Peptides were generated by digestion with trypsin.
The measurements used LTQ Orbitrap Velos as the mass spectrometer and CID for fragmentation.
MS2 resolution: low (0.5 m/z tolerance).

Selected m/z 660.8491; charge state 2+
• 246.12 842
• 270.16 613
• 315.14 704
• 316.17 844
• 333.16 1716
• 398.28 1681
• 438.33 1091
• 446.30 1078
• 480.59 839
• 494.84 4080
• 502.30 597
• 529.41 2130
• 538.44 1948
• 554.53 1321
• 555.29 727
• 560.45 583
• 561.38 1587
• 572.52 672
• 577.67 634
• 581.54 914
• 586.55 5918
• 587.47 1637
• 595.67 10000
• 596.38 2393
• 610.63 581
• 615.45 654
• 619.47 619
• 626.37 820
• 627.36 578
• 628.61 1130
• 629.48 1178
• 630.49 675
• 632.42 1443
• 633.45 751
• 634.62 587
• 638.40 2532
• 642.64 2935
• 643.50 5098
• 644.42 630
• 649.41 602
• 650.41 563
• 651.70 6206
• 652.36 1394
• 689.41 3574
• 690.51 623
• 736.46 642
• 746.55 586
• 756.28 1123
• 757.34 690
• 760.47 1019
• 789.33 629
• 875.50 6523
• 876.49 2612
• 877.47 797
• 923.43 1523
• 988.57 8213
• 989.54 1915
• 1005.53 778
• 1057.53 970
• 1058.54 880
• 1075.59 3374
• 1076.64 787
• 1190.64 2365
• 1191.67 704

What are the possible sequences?
RGAIYQGEISNL (firm, 99%)

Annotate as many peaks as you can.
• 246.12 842 [y2]
• 270.16 613 [?]
• 315.14 704 [y3-18]
• 316.17 844 [y3-17]
• 333.16 1716 [y3]
• 398.28 1681 [b4]
• 438.33 1091 [b8^2+]
• 446.30 1078 [y4]
• 480.59 839 [?]
• 494.84 4080 [b9^2+]
• 502.30 597 [?]
• 529.41 2130 [?]
• 538.44 1948 [b10^2+]
• 554.53 1321 [?]
• 555.29 727 [?]
• 560.45 583 [?]
• 561.38 1587 [b5]
• 572.52 672 [?]
• 577.67 634 [?]
• 581.54 914 [?]
• 586.55 5918 [?]
• 587.47 1637 [?]
• 595.67 10000 [b11^2+]
• 596.38 2393 [?]
• 610.63 581 [?]
• 615.45 654 [y6-17]
• 619.47 619 [?]
• 626.37 820 [?]
• 627.36 578 [?]
• 628.61 1130 [?]
• 629.48 1178 [?]
• 630.49 675 [?]
• 632.42 1443 [y6]
• 633.45 751 [y6 isotope]
• 634.62 587 [?]
• 638.40 2532 [?]
• 642.64 2935 [?]
• 643.50 5098 [?]
• 644.42 630 [?]
• 649.41 602 [?]
• 650.41 563 [?]
• 651.70 6206 [prec-18^2+]
• 652.36 1394 [?]
• 689.41 3574 [b6]
• 690.51 623 [b6 isotope]
• 736.46 642 [?]
• 746.55 586 [b7]
• 756.28 1123 [?]
• 757.34 690 [?]
• 760.47 1019 [y7]
• 789.33 629 [?]
• 875.50 6523 [b8]
• 876.49 2612 [b8 isotope]
• 877.47 797 [?]
• 923.43 1523 [y8]
• 988.57 8213 [b9]
• 989.54 1915 [b9 isotope]
• 1005.53 778 [?]
• 1057.53 970 [b10-18]
• 1058.54 880 [?]
• 1075.59 3374 [b10]
• 1076.64 787 [b10 isotope]
• 1190.64 2365 [?]
• 1191.67 704 [?]

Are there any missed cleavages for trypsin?
The chain stayed uncut after R1, which makes 1.

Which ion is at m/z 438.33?
That peak, m/z 438.33, is b8^2+: the first 8 residues (RGAIYQGE), charge 2+.